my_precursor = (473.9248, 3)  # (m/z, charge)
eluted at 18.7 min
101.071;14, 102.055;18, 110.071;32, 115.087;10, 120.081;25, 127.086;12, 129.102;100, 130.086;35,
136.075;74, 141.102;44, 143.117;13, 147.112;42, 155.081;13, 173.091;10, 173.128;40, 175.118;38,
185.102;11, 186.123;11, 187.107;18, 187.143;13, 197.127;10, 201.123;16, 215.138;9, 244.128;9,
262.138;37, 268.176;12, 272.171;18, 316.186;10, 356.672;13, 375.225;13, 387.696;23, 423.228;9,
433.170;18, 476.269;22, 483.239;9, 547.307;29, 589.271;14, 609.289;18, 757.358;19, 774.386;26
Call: [+57.0215]-KRPGYDVATLDK, probability 0.40; KRPGYD[+57.0215]VATLDK, probability 0.35; K[+57.0215]RPGYDVATLDK, probability 0.05
The site of the modification is ambiguous.
Observed mass: 1418.753 Da
Assignments (top candidate):
y(1)-H2O 129.102
imm Y 136.075
y(1) 147.112
y(2) 262.138
y(1)-NH3 130.086
y(5) 547.307
b(6) 774.386
b(6)^2+ 387.696
y(4) 476.269
b(6)-NH3 757.358
PGYD internal 433.170
y(3) 375.225
b(1) 186.123
y(2)-H2O 244.128

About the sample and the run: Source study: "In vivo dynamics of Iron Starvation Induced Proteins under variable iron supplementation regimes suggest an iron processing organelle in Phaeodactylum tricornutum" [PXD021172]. The sample derives from Phaeodactylum tricornutum. Experimental condition: material: cells. Proteins were subjected to digestion with trypsin. The instrument in this experiment was Q Exactive Plus.